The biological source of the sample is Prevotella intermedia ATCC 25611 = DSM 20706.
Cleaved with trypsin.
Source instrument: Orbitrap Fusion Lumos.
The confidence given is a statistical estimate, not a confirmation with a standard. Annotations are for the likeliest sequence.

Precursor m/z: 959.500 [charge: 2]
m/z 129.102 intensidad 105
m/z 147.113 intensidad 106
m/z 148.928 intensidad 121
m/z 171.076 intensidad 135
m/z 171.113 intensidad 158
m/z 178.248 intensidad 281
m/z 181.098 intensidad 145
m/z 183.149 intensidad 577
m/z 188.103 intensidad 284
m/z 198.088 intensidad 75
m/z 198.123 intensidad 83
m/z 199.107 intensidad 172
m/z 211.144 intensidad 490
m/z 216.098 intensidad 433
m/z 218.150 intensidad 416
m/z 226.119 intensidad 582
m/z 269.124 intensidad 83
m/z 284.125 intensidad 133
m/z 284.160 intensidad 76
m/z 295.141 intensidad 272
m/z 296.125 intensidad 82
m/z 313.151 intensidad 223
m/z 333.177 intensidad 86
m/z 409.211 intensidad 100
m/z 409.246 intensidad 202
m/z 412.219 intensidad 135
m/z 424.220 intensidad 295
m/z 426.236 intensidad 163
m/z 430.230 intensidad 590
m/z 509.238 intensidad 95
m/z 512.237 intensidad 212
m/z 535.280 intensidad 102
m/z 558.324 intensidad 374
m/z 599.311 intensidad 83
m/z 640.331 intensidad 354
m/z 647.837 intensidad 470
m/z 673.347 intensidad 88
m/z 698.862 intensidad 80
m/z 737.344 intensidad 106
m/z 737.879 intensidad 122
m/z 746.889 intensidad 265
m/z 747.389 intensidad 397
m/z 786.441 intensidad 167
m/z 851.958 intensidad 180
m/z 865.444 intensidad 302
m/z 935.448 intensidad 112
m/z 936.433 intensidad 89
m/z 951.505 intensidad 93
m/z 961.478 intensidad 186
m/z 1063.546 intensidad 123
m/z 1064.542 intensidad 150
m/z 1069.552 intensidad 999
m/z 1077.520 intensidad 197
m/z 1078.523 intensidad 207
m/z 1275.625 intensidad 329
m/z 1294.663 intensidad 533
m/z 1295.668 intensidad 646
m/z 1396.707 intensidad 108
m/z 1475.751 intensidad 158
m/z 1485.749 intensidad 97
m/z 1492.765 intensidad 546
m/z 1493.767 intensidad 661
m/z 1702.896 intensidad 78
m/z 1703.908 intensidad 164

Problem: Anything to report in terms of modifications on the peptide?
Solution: Yes, the following: deamidation on N16.

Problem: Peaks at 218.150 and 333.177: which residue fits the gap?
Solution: A gap of 115.027 fits asparagine (N) with deamidation, residue mass 115.027.

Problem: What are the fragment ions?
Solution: y1 147.11; y2 218.15; y3 333.18; y4 430.23; y5 558.32; y6 673.35; y7 786.44; y10 1069.55; y10(2+) 535.28; y11(2+) 599.31; y12 1294.66; y12(2+) 647.84; y14 1492.77; y14(2+) 746.89; y16 1702.90; y16(2+) 851.96; b2 216.10; b3 313.15; b4 426.24; y1-18 129.10; y4-18 412.22; y14-17 1475.75; y14-18(2+) 737.88; b2-18 198.09; b3-18 295.14; b3-17 296.13; b4-17 409.21; a2 188.10; int. TP-28 171.11; int. TP-18 181.10; int. PL-28 183.15; int. PQ-28 198.12; int. TP 199.11; int. PL 211.14; int. PQ 226.12; int. PAD 284.13; int. TPLP 409.25; int. PTPQ 424.22; int. PQPAD 509.24; int. PADLD 512.24; int. PADLDK 640.33; y14(2+)+i 747.39; y12+i 1295.67; y14+i 1493.77

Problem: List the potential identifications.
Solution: NTPLPTPQPADLDKPN(deam)AK (99%)

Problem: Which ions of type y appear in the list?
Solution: y1, y2, y3, y4, y5, y6, y7, y10, y11, y12, y14 and y16.